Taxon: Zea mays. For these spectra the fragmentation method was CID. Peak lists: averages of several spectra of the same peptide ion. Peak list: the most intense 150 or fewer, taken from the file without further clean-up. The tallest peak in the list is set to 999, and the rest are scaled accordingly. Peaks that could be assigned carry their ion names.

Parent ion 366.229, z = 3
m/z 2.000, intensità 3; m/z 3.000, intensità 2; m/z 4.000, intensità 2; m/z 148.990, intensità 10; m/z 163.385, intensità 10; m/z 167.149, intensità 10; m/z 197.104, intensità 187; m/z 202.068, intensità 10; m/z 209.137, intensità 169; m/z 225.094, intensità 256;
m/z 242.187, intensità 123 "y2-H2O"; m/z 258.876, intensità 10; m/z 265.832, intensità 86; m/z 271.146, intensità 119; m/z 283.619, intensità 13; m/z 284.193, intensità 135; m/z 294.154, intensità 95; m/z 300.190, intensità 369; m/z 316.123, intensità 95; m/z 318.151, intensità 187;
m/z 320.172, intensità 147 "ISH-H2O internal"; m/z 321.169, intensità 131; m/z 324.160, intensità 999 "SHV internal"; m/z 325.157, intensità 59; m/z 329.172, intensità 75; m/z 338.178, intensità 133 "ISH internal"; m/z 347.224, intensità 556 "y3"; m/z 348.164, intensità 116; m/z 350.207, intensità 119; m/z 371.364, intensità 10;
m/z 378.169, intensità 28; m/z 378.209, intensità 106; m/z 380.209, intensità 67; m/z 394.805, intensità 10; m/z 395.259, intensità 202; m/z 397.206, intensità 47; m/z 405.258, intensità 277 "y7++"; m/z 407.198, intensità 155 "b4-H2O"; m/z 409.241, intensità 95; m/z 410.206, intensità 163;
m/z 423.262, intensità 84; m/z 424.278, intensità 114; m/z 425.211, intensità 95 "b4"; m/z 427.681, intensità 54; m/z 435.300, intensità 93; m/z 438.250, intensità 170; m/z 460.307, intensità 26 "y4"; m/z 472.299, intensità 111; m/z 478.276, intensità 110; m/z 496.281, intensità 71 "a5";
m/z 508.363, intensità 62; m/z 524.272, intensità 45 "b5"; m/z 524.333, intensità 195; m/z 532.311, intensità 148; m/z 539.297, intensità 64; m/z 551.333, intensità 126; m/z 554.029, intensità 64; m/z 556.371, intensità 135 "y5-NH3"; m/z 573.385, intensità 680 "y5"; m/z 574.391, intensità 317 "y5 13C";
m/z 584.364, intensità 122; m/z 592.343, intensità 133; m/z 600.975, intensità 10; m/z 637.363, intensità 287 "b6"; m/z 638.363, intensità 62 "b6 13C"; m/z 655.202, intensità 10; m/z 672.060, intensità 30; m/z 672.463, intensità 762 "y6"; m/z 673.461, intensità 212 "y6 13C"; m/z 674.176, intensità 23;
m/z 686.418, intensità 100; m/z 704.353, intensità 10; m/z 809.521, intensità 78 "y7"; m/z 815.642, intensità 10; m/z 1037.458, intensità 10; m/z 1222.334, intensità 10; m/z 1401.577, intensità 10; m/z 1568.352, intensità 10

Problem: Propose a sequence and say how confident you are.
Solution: SISHVIISLK
Reliability: almost certain

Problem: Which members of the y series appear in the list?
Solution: y3, y4, y5, y6 and y7.

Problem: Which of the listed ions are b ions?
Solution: b4, b5 and b6.

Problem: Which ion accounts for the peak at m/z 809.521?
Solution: Ion: y7. m/z: 809.521. Corresponds to the last 7 residues (HVIISLK), charge 1+.